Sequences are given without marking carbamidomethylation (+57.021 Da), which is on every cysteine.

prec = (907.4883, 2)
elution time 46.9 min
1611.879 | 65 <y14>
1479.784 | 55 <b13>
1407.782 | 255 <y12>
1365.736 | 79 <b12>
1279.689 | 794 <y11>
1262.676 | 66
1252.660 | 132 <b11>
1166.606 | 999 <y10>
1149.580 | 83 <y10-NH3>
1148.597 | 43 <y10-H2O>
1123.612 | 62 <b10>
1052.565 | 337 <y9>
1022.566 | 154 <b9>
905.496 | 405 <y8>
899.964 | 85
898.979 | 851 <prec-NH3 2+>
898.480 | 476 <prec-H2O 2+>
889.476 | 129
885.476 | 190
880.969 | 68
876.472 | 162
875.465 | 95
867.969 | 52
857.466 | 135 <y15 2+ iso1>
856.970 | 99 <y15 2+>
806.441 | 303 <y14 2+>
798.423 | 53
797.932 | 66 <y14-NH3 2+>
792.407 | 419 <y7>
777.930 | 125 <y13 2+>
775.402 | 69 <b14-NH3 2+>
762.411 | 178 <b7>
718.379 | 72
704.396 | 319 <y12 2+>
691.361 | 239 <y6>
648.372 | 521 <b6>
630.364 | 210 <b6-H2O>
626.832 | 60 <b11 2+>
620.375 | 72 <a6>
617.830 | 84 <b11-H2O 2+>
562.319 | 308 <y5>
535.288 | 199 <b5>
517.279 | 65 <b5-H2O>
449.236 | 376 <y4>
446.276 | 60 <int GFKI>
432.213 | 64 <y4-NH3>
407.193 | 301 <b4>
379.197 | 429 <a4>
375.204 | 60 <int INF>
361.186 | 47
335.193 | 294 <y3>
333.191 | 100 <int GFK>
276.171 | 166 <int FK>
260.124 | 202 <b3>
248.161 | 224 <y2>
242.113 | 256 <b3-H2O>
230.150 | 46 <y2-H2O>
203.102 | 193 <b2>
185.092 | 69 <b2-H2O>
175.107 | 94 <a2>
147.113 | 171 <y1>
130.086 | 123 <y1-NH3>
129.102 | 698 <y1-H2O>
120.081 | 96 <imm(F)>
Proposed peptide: TTGFKINFLTELNSTK
Reliability: very strong, 99%
Formula: C82H132N20O26
Calculated mass: 1812.9622 Da
Bond coverage: 15 of 15
Order taken from the database: none

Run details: Conditions of this sample: run type: standard. The fragments were produced by HCD. Material: synthetic peptides.